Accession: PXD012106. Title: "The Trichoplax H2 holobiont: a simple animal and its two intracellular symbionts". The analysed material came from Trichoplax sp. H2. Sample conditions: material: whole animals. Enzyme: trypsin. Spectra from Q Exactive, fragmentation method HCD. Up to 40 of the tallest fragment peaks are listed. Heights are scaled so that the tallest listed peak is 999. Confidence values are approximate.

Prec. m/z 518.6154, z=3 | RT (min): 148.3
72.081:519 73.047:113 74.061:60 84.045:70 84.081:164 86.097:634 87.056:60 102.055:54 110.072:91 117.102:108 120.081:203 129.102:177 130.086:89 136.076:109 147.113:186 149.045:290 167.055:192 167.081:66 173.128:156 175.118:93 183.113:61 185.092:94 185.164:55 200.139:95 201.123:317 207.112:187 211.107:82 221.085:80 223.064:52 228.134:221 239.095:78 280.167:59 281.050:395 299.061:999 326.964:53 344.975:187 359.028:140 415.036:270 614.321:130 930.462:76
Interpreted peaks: y1 +K (147.113), y1++ (74.061), y7 (930.462), y10++ +PSL (614.321), b2 +VQ (228.134), y1-H2O (129.102), y1-NH3 (130.086), b2-NH3 (211.107), a2 (200.139), V immonium (72.081), E-H2O immonium (84.045), K-NH3 immonium (84.081), L/I immonium (86.097), N immonium (87.056), E immonium (102.055)
Proposed sequence: VQVPSLPEKNEWK (prob. 90%)
Modifications: none | Chemical formula: C71H112N18O21 | Error: -0.4 ppm | Explained intensity: 37% | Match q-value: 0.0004 | Protein: Splicing factor 3A subunit 1 (TRIADDRAFT_19623, B3RL27) | Order not fixed by the main ion series: V1-Q2, P4-L6, P7-W12